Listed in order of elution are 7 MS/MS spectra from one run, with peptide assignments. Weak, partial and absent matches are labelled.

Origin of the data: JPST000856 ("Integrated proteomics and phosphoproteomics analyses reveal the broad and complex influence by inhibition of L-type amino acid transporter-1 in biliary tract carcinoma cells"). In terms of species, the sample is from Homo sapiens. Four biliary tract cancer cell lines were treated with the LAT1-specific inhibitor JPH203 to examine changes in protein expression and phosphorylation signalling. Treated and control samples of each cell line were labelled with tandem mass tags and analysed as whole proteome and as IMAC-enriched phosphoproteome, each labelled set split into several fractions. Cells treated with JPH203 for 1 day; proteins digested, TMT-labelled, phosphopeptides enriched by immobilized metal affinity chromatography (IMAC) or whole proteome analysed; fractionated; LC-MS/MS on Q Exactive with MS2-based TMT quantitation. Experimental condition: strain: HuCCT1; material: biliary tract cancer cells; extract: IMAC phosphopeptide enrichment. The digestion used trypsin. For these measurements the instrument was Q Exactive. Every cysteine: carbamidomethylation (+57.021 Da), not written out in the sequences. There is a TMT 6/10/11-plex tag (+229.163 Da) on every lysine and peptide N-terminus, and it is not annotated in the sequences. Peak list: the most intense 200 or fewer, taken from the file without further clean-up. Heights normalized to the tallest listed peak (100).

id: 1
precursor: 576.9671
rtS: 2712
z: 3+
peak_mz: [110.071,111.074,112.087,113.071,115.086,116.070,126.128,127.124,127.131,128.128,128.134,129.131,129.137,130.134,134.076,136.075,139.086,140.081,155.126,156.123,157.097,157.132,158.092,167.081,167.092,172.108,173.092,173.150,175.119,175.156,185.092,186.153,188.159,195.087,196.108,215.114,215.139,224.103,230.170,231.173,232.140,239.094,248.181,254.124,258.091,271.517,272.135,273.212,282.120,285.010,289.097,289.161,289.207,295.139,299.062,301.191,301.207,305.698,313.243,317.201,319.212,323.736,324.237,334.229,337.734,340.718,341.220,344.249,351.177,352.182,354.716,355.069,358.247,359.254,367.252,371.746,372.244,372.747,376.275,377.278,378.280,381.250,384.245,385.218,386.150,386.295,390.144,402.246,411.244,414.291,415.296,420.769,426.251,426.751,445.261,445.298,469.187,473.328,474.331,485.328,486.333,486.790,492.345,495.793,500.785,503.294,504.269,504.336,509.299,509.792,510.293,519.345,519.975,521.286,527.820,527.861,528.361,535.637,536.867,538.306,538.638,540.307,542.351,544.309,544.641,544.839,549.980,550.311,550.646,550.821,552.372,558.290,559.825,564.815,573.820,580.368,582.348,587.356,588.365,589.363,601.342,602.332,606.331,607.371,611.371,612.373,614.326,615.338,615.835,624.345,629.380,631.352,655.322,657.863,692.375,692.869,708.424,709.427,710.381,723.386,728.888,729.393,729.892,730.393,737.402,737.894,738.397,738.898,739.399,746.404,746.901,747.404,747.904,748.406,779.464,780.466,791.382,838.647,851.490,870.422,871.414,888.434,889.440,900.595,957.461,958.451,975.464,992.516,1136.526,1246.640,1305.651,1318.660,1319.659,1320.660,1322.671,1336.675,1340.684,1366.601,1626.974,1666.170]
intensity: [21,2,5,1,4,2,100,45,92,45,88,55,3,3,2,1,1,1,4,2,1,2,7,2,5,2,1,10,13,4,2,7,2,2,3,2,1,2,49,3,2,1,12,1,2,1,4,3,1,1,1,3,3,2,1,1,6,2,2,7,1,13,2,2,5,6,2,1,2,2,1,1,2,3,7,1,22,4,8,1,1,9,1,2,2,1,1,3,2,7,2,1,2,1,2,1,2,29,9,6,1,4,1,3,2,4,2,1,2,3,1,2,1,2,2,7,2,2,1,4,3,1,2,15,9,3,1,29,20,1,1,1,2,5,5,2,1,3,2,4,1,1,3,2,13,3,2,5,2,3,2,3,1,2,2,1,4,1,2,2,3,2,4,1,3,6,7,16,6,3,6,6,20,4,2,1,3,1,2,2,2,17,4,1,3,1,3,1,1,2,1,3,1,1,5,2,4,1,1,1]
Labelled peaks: 175.119 [y(1)]; 232.140 [y(2)]; 289.161 [y(3)]; 402.246 [y(4)]; 503.294 [y(5)]; 631.352 [y(6)]; 791.382 [y(7)]; 888.434 [y(8)]; 317.201 [b(1)]; 337.734 [b(2)^2]; 158.092 [y(1)-17]; 215.114 [y(2)-17]; 272.135 [y(3)-17]; 385.218 [y(4)-17]; 614.326 [y(6)-17]; 870.422 [y(8)-18]; 871.414 [y(8)-17]; 957.461 [y(9)-98]; 657.863 [y(10)-98^2]; 372.244 [b(3)-98^2]; 420.769 [b(4)-98^2]; 500.785 [b(5)-98^2]; 564.815 [b(6)-98^2]; 615.338 [b(7)-98^2]; 655.322 [b(7)-18^2]; 289.207 [a(1)]; 544.309 [p-98^3]; 386.150 [PCQ internal]; 390.144 [CQT internal]; 112.087 [imm(R-17)]; 230.170 [intact tag]; 126.128 [reporter ion]; 127.124 [reporter ion]; 127.131 [reporter ion]; 128.128 [reporter ion]; 128.134 [reporter ion]; 129.131 [reporter ion]; 129.137 [reporter ion]; 130.134 [reporter ion]; 231.173 [intact tag 13C]; 372.747 [b(3)-98^2 13C]; 544.641 [p-98^3 13C]; 615.835 [b(7)-98^2 13C]; 889.440 [y(8) 13C]
Top candidate: SKS(ph)PCQTLGGR (almost certain)

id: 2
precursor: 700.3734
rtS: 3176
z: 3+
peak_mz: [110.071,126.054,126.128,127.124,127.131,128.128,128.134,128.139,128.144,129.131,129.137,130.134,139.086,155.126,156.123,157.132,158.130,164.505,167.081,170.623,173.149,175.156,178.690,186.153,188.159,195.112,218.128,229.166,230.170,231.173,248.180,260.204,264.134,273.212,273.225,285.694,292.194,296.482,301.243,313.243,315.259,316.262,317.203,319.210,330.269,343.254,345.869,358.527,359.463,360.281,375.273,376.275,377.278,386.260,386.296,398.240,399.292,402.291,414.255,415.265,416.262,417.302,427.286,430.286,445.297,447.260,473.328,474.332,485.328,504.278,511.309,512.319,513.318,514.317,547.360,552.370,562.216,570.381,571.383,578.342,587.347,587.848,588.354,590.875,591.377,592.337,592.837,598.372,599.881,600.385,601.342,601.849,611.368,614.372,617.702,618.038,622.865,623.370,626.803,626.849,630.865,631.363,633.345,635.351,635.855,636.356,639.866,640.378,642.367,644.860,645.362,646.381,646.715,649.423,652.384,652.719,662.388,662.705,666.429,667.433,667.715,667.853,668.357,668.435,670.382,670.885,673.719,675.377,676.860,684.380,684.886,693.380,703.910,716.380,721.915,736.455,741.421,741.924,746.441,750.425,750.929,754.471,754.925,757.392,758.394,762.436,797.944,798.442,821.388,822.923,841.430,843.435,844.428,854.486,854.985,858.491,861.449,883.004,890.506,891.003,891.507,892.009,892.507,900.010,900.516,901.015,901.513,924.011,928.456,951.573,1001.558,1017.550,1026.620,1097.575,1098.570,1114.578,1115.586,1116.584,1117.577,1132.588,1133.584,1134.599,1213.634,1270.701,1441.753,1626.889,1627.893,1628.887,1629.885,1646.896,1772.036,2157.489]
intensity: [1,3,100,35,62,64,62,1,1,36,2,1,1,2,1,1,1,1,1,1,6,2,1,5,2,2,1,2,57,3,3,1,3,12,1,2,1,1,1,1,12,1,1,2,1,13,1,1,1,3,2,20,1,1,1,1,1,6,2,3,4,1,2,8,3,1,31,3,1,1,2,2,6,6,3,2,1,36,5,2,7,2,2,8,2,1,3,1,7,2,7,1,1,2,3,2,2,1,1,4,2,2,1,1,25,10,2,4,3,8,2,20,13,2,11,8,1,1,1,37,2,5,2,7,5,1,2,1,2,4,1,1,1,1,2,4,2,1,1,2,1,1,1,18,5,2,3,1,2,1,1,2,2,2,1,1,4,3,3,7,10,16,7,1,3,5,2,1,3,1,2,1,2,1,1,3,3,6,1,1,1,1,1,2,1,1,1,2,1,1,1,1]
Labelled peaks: 376.275 [y(1)]; 473.328 [y(2)]; 570.381 [y(3)]; 285.694 [y(3)^2]; 667.433 [y(4)]; 639.866 [y(7)^2]; 343.254 [b(1)]; 430.286 [b(2)]; 821.388 [b(5)]; 633.345 [b(7)^2]; 552.370 [y(3)-18]; 649.423 [y(4)-18]; 736.455 [y(5)-98]; 547.360 [y(6)-98^2]; 587.347 [y(6)-18^2]; 590.875 [y(7)-98^2]; 630.865 [y(7)-18^2]; 642.367 [b(4)-64]; 757.392 [b(5)-64]; 844.428 [b(6)-64]; 667.853 [b(8)-98^2]; 716.380 [b(9)-98^2]; 315.259 [a(1)]; 402.291 [a(2)]; 667.715 [p-98^3]; 230.170 [intact tag]; 126.128 [reporter ion]; 127.124 [reporter ion]; 127.131 [reporter ion]; 128.128 [reporter ion]; 128.134 [reporter ion]; 128.139 [reporter ion]; 129.131 [reporter ion]; 129.137 [reporter ion]; 130.134 [reporter ion]; 231.173 [intact tag 13C]; 316.262 [a(1) 13C]; 377.278 [y(1) 13C]; 474.332 [y(2) 13C]; 571.383 [y(3) 13C]; 587.848 [y(6)-18^2 13C]; 588.354 [y(6)-18^2 13C2]; 591.377 [y(7)-98^2 13C]; 631.363 [y(7)-18^2 13C]; 668.357 [b(8)-98^2 13C]; 758.394 [b(5)-64 13C]
Top candidate: LSM(ox)EDSKS(ph)PPPK (almost certain)

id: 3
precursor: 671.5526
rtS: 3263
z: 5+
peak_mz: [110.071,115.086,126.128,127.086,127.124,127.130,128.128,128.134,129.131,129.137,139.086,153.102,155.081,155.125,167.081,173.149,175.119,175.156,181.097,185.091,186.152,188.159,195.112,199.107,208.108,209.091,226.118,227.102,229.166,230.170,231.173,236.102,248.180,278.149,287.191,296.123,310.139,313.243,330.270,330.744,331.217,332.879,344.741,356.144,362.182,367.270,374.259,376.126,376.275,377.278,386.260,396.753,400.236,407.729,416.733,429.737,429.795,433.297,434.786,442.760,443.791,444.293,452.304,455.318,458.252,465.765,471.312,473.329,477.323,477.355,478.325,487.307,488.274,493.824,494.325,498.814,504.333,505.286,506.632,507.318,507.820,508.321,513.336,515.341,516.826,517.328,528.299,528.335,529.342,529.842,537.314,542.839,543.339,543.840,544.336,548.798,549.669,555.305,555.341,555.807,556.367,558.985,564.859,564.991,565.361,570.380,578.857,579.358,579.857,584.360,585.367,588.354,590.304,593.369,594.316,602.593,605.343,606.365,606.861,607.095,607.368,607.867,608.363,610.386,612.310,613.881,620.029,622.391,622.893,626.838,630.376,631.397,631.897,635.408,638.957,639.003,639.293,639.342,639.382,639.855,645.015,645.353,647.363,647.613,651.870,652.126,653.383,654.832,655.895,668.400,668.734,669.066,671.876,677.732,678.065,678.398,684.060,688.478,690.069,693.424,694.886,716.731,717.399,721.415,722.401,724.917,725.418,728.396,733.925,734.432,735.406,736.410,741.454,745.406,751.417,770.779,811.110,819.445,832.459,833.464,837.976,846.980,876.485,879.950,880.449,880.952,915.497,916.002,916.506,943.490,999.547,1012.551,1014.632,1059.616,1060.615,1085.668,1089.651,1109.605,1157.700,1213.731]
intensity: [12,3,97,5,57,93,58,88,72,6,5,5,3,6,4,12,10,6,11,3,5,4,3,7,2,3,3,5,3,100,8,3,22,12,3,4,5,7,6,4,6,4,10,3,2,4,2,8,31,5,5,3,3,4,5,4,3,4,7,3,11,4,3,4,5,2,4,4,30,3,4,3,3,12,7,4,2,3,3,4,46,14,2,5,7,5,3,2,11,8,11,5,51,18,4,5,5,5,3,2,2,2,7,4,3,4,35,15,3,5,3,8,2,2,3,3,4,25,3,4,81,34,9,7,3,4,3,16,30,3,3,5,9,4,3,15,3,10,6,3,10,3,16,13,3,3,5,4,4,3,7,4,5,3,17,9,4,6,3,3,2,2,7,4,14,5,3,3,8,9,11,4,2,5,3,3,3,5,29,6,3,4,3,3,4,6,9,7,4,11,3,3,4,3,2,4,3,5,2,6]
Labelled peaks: 376.275 [y(1)]; 477.323 [y(2)]; 606.365 [y(3)]; 735.406 [y(4)]; 832.459 [y(5)]; 416.733 [y(5)^2]; 331.217 [b(1)]; 688.478 [b(2)]; 344.741 [b(2)^2]; 443.791 [b(4)^2]; 1014.632 [b(5)]; 507.820 [b(5)^2]; 1085.668 [b(6)]; 543.339 [b(6)^2]; 578.857 [b(7)^2]; 1213.731 [b(8)]; 607.368 [b(8)^2]; 655.895 [b(9)^2]; 588.354 [y(3)-18]; 717.399 [y(4)-18]; 407.729 [y(5)-18^2]; 915.497 [y(6)-98]; 458.252 [y(6)-98^2]; 1012.551 [y(7)-98]; 1109.605 [y(8)-98]; 555.305 [y(8)-98^2]; 434.786 [b(4)-18^2]; 498.814 [b(5)-18^2]; 733.925 [b(11)-98^2]; 127.086 [GP-28 internal]; 155.081 [GP internal]; 167.081 [PS-18 internal]; 181.097 [PT-18 internal]; 185.091 [PS internal]; 195.112 [PP internal]; 199.107 [PT internal]; 209.091 [PE-18 internal]; 226.118 [PQ internal]; 227.102 [PE internal]; 356.144 [PEE internal]; 376.126 [PPT(ph) internal]; 455.318 [KP internal]; 556.367 [KPT internal]; 230.170 [intact tag]; 126.128 [reporter ion]; 127.124 [reporter ion]; 127.130 [reporter ion]; 128.128 [reporter ion]; 128.134 [reporter ion]; 129.131 [reporter ion]; 129.137 [reporter ion]; 231.173 [intact tag 13C]; 377.278 [y(1) 13C]; 444.293 [b(4)^2 13C]; 478.325 [y(2) 13C]; 508.321 [b(5)^2 13C]; 543.840 [b(6)^2 13C]; 544.336 [b(6)^2 13C2]; 555.807 [y(8)-98^2 13C]; 579.358 [b(7)^2 13C]; 579.857 [b(7)^2 13C2]; 607.867 [b(8)^2 13C]; 608.363 [b(8)^2 13C2]; 734.432 [b(11)-98^2 13C]; 736.410 [y(4) 13C]; 833.464 [y(5) 13C]; 916.506 [y(6)-98 13C]
Top candidate: TKPTQAAGPSS(ph)PQKPPT(ph)PEETK (more likely than not); or TKPTQAAGPS(ph)SPQKPPT(ph)PEETK (less likely)
Too few site-determining ions to place the modification firmly.

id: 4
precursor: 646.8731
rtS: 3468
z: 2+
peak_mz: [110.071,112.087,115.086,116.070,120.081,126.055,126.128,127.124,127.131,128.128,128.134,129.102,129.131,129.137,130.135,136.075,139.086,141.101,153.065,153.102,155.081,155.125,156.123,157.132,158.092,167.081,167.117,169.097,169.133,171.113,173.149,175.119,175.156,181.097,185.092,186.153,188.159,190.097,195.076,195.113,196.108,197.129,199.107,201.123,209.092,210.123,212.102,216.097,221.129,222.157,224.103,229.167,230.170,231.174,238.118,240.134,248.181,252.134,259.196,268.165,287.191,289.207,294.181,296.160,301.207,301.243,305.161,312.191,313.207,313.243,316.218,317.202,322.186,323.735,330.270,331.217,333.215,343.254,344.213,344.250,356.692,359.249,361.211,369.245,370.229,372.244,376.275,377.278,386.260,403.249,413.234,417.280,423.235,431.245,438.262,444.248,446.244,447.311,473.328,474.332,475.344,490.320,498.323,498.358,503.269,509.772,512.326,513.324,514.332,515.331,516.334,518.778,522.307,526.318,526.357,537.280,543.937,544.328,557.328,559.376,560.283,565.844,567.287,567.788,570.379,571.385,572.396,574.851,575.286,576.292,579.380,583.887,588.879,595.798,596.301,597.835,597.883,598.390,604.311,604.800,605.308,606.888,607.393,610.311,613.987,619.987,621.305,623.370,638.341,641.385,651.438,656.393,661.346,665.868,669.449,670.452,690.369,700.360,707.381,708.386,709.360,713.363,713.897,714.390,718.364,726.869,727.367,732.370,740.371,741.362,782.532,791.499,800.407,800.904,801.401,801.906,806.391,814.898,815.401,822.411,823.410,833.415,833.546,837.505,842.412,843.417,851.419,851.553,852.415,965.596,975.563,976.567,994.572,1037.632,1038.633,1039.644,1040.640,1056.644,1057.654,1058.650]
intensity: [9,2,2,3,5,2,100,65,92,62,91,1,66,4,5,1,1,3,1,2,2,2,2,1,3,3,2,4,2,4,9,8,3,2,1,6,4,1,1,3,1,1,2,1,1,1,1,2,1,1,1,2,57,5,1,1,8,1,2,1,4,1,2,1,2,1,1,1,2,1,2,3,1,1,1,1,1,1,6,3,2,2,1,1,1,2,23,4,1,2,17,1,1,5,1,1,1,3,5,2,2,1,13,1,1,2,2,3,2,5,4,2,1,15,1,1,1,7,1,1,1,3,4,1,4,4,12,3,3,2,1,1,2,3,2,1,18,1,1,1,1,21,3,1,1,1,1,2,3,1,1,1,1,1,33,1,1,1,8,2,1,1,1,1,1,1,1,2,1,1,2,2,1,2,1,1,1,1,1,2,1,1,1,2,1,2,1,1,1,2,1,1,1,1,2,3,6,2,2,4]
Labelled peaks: 376.275 [y(1)]; 475.344 [y(2)]; 572.396 [y(3)]; 669.449 [y(4)]; 782.532 [y(5)]; 287.191 [b(1)]; 344.213 [b(2)]; 359.249 [y(1)-17]; 651.438 [y(4)-18]; 851.553 [y(6)-98]; 413.234 [b(3)-98]; 526.318 [b(4)-98]; 623.370 [b(5)-98]; 259.196 [a(1)]; 316.218 [a(2)]; 597.883 [p-98^2]; 294.181 [PPV internal]; 230.170 [intact tag]; 126.128 [reporter ion]; 127.124 [reporter ion]; 127.131 [reporter ion]; 128.128 [reporter ion]; 128.134 [reporter ion]; 129.131 [reporter ion]; 129.137 [reporter ion]; 130.135 [reporter ion]; 231.174 [intact tag 13C]; 377.278 [y(1) 13C]; 598.390 [p-98^2 13C]; 670.452 [y(4) 13C]
Top candidate: GGS(ph)LPPVK (almost certain)

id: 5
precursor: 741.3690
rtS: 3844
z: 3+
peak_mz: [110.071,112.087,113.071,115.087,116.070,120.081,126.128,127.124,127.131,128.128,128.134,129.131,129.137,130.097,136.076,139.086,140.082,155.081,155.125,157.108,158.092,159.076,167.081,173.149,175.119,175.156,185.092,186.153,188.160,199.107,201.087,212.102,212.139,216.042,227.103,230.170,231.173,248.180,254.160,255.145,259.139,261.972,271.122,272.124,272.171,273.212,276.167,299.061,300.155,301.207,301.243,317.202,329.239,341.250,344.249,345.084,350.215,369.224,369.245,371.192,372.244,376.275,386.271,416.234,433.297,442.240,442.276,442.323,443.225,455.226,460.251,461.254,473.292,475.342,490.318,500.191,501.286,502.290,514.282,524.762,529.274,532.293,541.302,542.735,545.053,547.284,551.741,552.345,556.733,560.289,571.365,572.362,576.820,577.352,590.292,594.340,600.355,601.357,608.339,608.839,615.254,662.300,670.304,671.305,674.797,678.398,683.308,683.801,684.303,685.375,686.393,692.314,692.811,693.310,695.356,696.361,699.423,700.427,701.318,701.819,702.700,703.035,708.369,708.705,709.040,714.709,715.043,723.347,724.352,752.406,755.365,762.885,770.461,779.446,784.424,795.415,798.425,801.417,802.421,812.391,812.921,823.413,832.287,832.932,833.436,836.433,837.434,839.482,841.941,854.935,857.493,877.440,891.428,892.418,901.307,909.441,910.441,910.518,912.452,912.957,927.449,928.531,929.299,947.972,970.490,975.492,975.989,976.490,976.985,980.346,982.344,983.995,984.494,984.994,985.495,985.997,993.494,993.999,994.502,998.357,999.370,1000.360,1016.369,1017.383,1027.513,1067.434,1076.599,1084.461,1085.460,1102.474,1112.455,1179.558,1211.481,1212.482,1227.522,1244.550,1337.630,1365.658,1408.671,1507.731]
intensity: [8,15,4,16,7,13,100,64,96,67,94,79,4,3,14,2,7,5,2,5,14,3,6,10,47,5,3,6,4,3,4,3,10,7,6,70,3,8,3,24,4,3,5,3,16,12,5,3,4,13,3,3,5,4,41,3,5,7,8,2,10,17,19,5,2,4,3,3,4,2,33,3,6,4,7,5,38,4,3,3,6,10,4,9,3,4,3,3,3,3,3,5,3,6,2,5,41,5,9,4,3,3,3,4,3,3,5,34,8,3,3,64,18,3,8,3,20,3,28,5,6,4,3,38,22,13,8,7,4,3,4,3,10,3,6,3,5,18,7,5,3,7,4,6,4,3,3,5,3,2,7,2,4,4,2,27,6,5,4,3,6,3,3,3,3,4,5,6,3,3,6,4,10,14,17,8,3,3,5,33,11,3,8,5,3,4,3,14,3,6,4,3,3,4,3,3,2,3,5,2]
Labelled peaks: 175.119 [y(1)]; 276.167 [y(2)]; 460.251 [y(4)]; 683.308 [y(12)^2]; 301.207 [b(1)]; 372.244 [b(2)]; 501.286 [b(3)]; 600.355 [b(4)]; 699.423 [b(5)]; 770.461 [b(6)]; 857.493 [b(7)]; 928.531 [b(8)]; 608.339 [b(10)^2]; 685.375 [b(12)^2]; 798.425 [b(14)^2]; 157.108 [y(1)-18]; 158.092 [y(1)-17]; 259.139 [y(2)-17]; 442.240 [y(4)-18]; 443.225 [y(4)-17]; 529.274 [y(5)-98]; 755.365 [y(7)-98]; 812.391 [y(8)-98]; 909.441 [y(9)-98]; 455.226 [y(9)-98^2]; 762.885 [y(15)-98^2]; 912.452 [y(18)-98^2]; 839.482 [b(7)-18]; 910.518 [b(8)-18]; 832.932 [b(15)-98^2]; 975.492 [b(18)-98^2]; 273.212 [a(1)]; 344.249 [a(2)]; 473.292 [a(3)]; 572.362 [a(4)]; 708.705 [p-98^3]; 300.155 [AEV internal]; 112.087 [imm(R-17)]; 230.170 [intact tag]; 126.128 [reporter ion]; 127.124 [reporter ion]; 127.131 [reporter ion]; 128.128 [reporter ion]; 128.134 [reporter ion]; 129.131 [reporter ion]; 129.137 [reporter ion]; 231.173 [intact tag 13C]; 461.254 [y(4) 13C]; 502.290 [b(3) 13C]; 601.357 [b(4) 13C]; 608.839 [b(10)^2 13C]; 700.427 [b(5) 13C]; 709.040 [p-98^3 13C]; 833.436 [b(15)-98^2 13C]; 910.441 [y(9)-98 13C]; 912.957 [y(18)-98^2 13C]; 975.989 [b(18)-98^2 13C]; 976.490 [b(18)-98^2 13C2]; 976.985 [b(18)-98^2 13C3]
Top candidate: AAEVVASAMRPGPES(ph)PSTR (almost certain)

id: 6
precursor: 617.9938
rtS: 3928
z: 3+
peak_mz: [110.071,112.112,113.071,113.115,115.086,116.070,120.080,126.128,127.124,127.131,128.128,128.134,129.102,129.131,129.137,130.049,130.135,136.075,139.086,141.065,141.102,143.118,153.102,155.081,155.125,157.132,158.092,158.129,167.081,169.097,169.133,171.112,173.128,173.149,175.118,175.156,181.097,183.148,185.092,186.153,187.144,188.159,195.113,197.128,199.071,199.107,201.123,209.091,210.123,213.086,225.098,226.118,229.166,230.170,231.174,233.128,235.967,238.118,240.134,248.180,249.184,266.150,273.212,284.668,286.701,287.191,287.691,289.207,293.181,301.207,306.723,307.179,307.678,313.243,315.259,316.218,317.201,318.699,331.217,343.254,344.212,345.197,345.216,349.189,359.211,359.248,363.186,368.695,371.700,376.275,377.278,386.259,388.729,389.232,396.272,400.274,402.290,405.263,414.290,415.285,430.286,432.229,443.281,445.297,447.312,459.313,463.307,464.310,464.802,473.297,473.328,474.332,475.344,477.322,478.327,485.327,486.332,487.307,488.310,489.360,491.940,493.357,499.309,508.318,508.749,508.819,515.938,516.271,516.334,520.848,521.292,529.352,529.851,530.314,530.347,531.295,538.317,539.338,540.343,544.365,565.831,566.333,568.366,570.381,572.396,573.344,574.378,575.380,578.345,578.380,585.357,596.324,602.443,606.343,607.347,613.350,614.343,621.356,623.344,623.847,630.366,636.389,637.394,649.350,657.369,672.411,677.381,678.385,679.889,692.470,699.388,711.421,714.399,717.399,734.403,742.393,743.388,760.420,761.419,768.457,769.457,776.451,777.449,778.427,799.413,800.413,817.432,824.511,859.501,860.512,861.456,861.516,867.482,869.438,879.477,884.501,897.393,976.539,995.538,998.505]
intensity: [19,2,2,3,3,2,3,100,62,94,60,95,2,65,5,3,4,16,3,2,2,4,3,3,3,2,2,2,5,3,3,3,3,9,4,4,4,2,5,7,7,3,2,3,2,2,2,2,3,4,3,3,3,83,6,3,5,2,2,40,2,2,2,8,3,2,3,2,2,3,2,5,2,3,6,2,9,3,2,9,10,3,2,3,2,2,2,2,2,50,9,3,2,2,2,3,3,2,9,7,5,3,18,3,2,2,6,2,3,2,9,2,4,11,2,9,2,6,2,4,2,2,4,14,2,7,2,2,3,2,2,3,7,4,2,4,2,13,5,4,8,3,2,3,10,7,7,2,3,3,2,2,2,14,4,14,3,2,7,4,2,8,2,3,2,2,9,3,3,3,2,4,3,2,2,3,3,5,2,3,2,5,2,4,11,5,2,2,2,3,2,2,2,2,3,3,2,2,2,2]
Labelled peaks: 376.275 [y(1)]; 539.338 [y(2)]; 636.389 [y(3)]; 318.699 [y(3)^2]; 344.212 [b(1)]; 443.281 [b(2)]; 606.343 [b(3)]; 677.381 [b(4)]; 778.427 [b(5)]; 879.477 [b(6)]; 359.248 [y(1)-17]; 776.451 [y(5)-98]; 388.729 [y(5)-98^2]; 760.420 [b(5)-18]; 316.218 [a(1)]; 415.285 [a(2)]; 578.345 [a(3)]; 136.075 [imm(Y)]; 230.170 [intact tag]; 126.128 [reporter ion]; 127.124 [reporter ion]; 127.131 [reporter ion]; 128.128 [reporter ion]; 128.134 [reporter ion]; 129.131 [reporter ion]; 129.137 [reporter ion]; 130.135 [reporter ion]; 231.174 [intact tag 13C]; 345.216 [b(1) 13C]; 377.278 [y(1) 13C]; 389.232 [y(5)-98^2 13C]; 540.343 [y(2) 13C]; 607.347 [b(3) 13C]; 637.394 [y(3) 13C]; 678.385 [b(4) 13C]; 761.419 [b(5)-18 13C]; 777.449 [y(5)-98 13C]
Top candidate: NVYATTVGT(ph)PYK (almost certain)

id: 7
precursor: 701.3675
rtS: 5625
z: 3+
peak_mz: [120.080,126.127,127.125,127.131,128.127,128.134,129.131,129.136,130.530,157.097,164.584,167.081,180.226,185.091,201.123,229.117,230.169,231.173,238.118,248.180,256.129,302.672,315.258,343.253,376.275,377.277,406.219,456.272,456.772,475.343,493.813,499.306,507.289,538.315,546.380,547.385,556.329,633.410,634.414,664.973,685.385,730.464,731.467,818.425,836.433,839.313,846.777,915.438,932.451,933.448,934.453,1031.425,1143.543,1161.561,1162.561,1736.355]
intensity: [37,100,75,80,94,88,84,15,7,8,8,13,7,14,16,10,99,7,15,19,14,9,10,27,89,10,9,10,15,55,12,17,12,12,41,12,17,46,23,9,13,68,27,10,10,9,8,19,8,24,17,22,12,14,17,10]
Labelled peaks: 376.275 [y(1)]; 475.343 [y(2)]; 546.380 [y(3)]; 633.410 [y(4)]; 730.464 [y(5)]; 343.253 [b(1)]; 1031.425 [b(7)]; 499.306 [b(3)-98]; 556.329 [b(4)-98]; 818.425 [b(6)-98]; 933.448 [b(7)-98]; 1161.561 [b(9)-98]; 315.258 [a(1)]; 157.097 [PS-28 internal]; 167.081 [PS-18 internal]; 185.091 [PS internal]; 201.123 [DI-28 internal]; 229.117 [DI internal]; 238.118 [PSA-18 internal]; 256.129 [PSA internal]; 120.080 [imm(F)]; 230.169 [intact tag]; 126.127 [reporter ion]; 127.125 [reporter ion]; 127.131 [reporter ion]; 128.127 [reporter ion]; 128.134 [reporter ion]; 129.131 [reporter ion]; 129.136 [reporter ion]; 231.173 [intact tag 13C]; 377.277 [y(1) 13C]; 547.385 [y(3) 13C]; 634.414 [y(4) 13C]; 731.467 [y(5) 13C]; 934.453 [b(7)-98 13C]; 1162.561 [b(9)-98 13C]
Top candidate: LSS(ph)GFDDIDLPSAVK (about even); or LS(ph)SGFDDIDLPSAVK (about even)
Too few site-determining ions to place the modification firmly.